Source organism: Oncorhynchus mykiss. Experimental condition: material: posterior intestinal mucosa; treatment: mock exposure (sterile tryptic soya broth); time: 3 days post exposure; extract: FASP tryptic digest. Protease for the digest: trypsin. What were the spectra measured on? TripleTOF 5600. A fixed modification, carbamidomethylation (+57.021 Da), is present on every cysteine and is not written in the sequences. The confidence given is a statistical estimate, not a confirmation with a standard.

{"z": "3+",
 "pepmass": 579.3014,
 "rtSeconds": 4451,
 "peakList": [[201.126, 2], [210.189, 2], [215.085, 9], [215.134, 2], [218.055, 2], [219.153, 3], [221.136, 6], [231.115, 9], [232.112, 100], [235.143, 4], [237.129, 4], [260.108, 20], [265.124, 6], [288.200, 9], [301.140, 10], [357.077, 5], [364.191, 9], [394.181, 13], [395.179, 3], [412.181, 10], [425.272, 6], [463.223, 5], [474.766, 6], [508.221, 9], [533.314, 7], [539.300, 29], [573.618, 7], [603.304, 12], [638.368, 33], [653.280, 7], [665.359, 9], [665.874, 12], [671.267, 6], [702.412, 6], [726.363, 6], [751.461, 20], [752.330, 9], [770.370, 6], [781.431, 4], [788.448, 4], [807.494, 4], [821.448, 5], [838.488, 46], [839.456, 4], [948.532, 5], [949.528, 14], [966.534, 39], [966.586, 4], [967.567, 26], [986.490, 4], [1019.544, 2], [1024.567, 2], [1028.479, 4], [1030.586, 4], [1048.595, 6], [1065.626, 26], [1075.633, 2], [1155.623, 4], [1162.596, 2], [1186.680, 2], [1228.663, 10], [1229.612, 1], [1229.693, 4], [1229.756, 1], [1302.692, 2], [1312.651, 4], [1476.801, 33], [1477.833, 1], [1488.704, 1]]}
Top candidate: CVFTYVQSLVNHLR (confidence 99%)
Modifications: only the fixed ones
Molecular formula: C78H122N22O21S
Theoretical neutral mass: 1734.8876 Da
Mass error: -3.0 ppm
Share of listed intensity explained: 65%
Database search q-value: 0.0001
Residues whose order the peaks leave open: N11-H12, L13-R14
Peaks accounted for:
y2	288.200
y4	539.300
y5	638.368
y6	751.461
y7	838.488
y8	966.534
y9	1065.626
y9(2+)	533.314
y10	1228.663
y11(2+)	665.359
y12	1476.801
y13(2+)	788.448
b2	260.108
b4	508.221
y7-NH3	821.448
y8-H2O	948.532
y8-NH3	949.528
y8-H2O(2+)	474.766
y9-NH3	1048.595
b5-H2O	653.280
b6-H2O	752.330
a2	232.112
precursor-NH3(3+)	573.618